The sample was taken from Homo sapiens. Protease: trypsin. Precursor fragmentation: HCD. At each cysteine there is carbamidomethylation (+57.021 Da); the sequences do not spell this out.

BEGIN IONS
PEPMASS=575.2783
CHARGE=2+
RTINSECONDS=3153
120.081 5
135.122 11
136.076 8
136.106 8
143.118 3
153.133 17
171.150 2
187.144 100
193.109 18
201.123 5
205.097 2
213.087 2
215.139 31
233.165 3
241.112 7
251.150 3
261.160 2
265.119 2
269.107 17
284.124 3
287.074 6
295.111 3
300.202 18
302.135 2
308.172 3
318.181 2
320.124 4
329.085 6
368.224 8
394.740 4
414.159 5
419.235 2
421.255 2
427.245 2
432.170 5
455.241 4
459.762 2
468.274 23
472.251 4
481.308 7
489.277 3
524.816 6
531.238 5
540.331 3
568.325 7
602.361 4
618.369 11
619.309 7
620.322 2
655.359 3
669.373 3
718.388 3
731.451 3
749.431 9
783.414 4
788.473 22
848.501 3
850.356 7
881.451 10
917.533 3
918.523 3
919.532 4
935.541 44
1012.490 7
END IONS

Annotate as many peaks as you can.
y2 = 300.202, y1 = 153.133, b2 = 269.107, y1-H2O = 135.122, y7 = 881.451, imm Y = 136.076, y1-NH3 = 136.106, y8 = 1012.490, b7 = 850.356, a2 = 241.112, b3 = 432.170, imm F = 120.081, b4 = 531.238, b3-H2O = 414.159, y4 = 472.251, int(FGD) = 320.124, y6 = 718.388

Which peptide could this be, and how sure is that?
HMYVFGDFK[+6.0201] (secure)

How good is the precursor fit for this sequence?
0.0 ppm, based on a calculated m/z of 575.2783.

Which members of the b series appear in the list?
b2, b3, b4 and b7.

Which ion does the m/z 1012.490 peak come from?
m/z 1012.490 represents y8, namely the last 8 residues (MYVFGDFK), charge 1+.